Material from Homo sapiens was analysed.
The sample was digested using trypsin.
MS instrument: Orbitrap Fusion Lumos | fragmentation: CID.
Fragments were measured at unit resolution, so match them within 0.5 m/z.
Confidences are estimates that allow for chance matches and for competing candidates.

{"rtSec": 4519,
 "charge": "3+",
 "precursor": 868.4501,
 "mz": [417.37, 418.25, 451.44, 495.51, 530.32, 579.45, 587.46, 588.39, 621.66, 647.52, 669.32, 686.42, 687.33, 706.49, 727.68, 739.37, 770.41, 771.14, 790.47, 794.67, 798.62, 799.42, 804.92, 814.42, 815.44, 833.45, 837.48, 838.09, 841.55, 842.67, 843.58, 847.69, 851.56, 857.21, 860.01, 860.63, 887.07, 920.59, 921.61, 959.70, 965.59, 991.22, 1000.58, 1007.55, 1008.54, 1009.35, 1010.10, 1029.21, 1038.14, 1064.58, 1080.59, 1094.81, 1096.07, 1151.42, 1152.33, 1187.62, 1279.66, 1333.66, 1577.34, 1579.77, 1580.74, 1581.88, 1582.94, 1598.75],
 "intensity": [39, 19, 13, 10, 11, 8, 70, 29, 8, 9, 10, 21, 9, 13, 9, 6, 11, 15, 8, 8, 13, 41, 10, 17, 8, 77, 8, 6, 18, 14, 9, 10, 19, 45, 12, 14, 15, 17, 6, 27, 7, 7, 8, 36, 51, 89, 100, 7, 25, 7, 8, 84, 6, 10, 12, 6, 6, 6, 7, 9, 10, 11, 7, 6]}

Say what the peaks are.
y4 (530.32), y5 +G (587.46), y6 +V (686.42), y7 +Q (814.42), y9 +SY (1064.58), y11 +QS (1279.66), y19++ (1008.54), b6 (833.45), b7 +S (920.59), b8 +S (1007.55), b13++ (770.41), b16++ +SYQ (959.70), b17++ +V (1009.35), y6-NH3 (669.32), y14-NH3 (1579.77), b14-H2O++ (804.92), y3 or b6++ (417.37), y10 or b20++ (1151.42), y6 M+1 (687.33), y14-NH3 M+1 (1580.74)

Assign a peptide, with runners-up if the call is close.
(tmtpro)-LLGSSASSPGYQSSYQVGINQR
How sure: 99%

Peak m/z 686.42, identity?
m/z 686.42: y6, the last 6 residues (VGINQR), charge 1+.

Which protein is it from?
CTTNBP2 N-terminal-like protein (CTTNBP2NL, Q9P2B4), residues 437 to 458.

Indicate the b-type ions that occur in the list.
b6, b7, b8, b13, b16 and b17.